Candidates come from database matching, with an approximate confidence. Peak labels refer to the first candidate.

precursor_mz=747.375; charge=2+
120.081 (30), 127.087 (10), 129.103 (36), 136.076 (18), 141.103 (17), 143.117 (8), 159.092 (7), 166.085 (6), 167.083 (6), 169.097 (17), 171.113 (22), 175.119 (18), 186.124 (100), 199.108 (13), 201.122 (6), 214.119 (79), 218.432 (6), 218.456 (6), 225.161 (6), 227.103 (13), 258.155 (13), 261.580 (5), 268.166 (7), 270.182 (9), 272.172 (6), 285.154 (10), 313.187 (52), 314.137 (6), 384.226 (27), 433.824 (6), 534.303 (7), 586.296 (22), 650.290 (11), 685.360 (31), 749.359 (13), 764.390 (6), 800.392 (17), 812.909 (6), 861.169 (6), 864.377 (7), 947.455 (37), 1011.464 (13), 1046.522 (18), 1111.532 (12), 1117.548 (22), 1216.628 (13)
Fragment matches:
175.119,y1
650.290,y6
749.359,y7
864.377,y8
1011.464,y9
214.119,b2
313.187,b3
384.226,b4
258.155,y2-CH4SO
586.296,y6-CH4SO
685.360,y7-CH4SO
800.392,y8-CH4SO
947.455,y9-CH4SO
1046.522,y10-CH4SO
1216.628,y12-CH4SO
186.124,a2
143.117,internal VA-CO
171.113,internal VA
270.182,internal VVA
120.081,imm(F)
Top hit: NVVAVFDVGAAEM(+15.99)R
Chance of being right: 0.99
PTMs: oxidation on M13
Backbone bonds with an ion: 8 of 13
Stretches of unproven order: N1-V2, G9-M13

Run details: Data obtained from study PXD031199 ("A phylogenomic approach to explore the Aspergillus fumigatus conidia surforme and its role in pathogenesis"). Sample conditions: material: conidial surface peptides (trypsin shaving); medium: potato dextrose agar. Protease for the digest: trypsin. Source instrument: Q Exactive HF.